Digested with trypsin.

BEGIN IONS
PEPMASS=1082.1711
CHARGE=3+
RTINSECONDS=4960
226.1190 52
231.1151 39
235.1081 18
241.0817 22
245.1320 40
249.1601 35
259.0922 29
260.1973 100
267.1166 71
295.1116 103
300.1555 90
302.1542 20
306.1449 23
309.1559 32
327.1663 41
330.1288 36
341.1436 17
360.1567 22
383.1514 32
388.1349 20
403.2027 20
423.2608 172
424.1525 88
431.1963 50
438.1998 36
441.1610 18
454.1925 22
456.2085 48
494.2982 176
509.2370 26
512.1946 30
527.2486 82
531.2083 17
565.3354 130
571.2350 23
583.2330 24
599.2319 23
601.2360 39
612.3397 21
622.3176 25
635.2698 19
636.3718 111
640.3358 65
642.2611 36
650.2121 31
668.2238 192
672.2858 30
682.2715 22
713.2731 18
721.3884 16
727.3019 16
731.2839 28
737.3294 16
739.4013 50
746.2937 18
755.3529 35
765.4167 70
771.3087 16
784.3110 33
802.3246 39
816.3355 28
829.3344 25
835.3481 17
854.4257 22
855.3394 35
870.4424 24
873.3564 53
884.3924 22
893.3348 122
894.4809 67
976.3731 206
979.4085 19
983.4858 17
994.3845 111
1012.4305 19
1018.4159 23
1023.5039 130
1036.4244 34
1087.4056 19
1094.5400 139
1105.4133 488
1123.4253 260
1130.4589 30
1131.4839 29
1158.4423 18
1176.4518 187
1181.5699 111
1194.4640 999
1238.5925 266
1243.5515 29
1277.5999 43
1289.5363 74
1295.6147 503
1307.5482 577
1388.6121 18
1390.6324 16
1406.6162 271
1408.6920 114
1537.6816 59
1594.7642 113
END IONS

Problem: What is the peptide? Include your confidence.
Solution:
#1 M(ox)FEEDPQTEAIVMIGEIGGSAEEEAAAYIK, confident, 99%

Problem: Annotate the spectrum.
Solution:
- 260.20: y2
- 423.26: y3
- 494.30: y4
- 565.34: y5
- 636.37: y6
- 765.42: y7
- 1023.50: y9
- 1094.54: y10
- 1181.57: y11
- 1238.59: y12
- 1295.61: y13
- 1408.69: y14
- 1594.76: y16
- 854.43: y17²⁺
- 295.11: b2
- 424.15: b3
- 668.22: b5
- 893.33: b7
- 994.38: b8
- 1123.43: b9
- 1194.46: b10
- 1307.55: b11
- 1406.62: b12
- 1277.60: y13-H2O
- 231.12: b2-CH4SO
- 360.16: b3-CH4SO
- 650.21: b5-H2O
- 829.33: b7-CH4SO
- 976.37: b8-H2O
- 1105.41: b9-H2O
- 1130.46: b10-CH4SO
- 1176.45: b10-H2O
- 1243.55: b11-CH4SO
- 1289.54: b11-H2O
- 1388.61: b12-H2O
- 267.12: a2
- 226.12: internal PQ
- 235.11: internal AY
- 241.08: internal EE-H2O
- 245.13: internal MI
- 259.09: internal EE
- 300.16: internal IGE
- 302.15: internal MIG
- 306.14: internal AAY
- 309.16: internal PQT-H2O
- 327.17: internal PQT
- 330.13: internal AEE
- 341.14: internal DPQ
- 388.13: internal EEE
- 431.20: internal MIGE
- 456.21: internal PQTE
- 527.25: internal PQTEA
- 640.34: internal PQTEAI

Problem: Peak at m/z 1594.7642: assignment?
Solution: It is y16 at m/z 1594.7642: the last 16 residues (GEIGGSAEEEAAAYIK), charge 1+.

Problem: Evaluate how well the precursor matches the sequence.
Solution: The error is +2.3 ppm relative to the theoretical m/z of 1082.1686.

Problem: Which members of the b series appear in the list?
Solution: b2, b3, b5, b7, b8, b9, b10, b11 and b12.

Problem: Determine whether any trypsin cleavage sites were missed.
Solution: There are none.